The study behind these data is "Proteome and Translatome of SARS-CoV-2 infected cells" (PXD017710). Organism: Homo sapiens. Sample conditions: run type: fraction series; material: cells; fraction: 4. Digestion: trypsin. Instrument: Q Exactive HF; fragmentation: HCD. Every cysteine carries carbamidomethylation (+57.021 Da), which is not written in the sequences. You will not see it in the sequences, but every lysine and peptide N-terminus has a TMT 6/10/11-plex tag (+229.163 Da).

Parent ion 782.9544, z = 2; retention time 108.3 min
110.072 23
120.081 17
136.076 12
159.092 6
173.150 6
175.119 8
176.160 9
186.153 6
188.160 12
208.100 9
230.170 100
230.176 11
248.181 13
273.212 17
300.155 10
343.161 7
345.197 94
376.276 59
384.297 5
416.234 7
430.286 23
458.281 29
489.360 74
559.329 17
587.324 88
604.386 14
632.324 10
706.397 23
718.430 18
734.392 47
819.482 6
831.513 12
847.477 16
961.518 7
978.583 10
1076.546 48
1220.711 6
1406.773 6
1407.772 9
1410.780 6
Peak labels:
- 120.081: Imm-F
- 230.170: intact tag
- 343.161: int(LND)
- 345.197: b1
- 376.276: y1
- 430.286: a2
- 458.281: b2
- 489.360: y2
- 559.329: a3
- 587.324: b3
- 604.386: y3
- 706.397: a4
- 718.430: y4
- 734.392: b4
- 819.482: a5
- 831.513: y5
- 847.477: b5
- 961.518: b6
- 978.583: y6
- 1076.546: b7
- 1220.711: y8
Interpretation: DIEFLNDIK - 99%
Modified residues: only the fixed ones; Formula: C66[13C]8H119N13[15N]2O21; Precursor mass error: +1.8 ppm; Intensity explained: 79%; Bond coverage: 8 of 8; Species: Homo sapiens; Precursor neutral mass: 1563.894 Da